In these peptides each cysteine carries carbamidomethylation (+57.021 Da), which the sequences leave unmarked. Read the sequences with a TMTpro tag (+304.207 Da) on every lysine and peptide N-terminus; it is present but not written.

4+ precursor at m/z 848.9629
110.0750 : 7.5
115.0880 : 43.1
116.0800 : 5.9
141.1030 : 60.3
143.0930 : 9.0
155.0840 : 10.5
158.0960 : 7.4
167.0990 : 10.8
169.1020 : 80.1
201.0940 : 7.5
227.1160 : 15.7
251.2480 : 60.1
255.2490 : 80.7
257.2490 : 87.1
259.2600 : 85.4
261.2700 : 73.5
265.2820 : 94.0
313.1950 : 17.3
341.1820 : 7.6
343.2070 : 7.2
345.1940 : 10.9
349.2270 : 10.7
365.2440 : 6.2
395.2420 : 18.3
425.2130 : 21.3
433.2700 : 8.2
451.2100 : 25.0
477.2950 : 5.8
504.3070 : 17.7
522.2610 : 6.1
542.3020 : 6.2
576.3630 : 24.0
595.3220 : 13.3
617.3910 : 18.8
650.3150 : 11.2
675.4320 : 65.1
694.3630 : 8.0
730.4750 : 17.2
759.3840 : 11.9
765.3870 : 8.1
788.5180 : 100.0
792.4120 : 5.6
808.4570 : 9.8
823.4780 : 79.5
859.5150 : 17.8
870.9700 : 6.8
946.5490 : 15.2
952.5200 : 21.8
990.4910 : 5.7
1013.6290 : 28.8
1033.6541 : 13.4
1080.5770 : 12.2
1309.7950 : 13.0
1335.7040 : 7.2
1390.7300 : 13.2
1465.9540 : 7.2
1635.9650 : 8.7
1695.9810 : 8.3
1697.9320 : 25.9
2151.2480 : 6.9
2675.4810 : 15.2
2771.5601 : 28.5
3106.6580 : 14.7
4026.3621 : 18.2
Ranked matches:
* TAVVLPQPQAQPATAPQPAAAQEPAIQAPAR | 0.90
Mods: only the fixed ones; Formula: C144[13C]7H247N41[15N]2O45; Calculated monoisotopic mass: 3391.8537 Da; Intensity explained: 26%; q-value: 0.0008; Organism: Cricetulus griseus; Observed mass: 3391.822 Da
Ions assigned: y3+ (343.2070); y5+ (542.3020); y8+ (823.4780); y9+ (952.5200); y10+ (1080.5770); y14+ (1390.7300); b2+ (477.2950); b3+ (576.3630); b4+ (675.4320); b5+ (788.5180); b7+ (1013.6290); b10+ (1309.7950); internal-PATA (341.1820); internal-QPQA (425.2130)

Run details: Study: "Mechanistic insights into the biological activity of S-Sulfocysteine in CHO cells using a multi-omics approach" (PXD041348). This sample is of Cricetulus griseus origin. Conditions of this sample: run type: fraction series; strain: CHO-K1 GS; material: cells; extract: tryptic peptides, high pH reversed-phase fraction; fraction: fraction 3. Digestion was done with trypsin. Acquisition instrument: timsTOF Pro.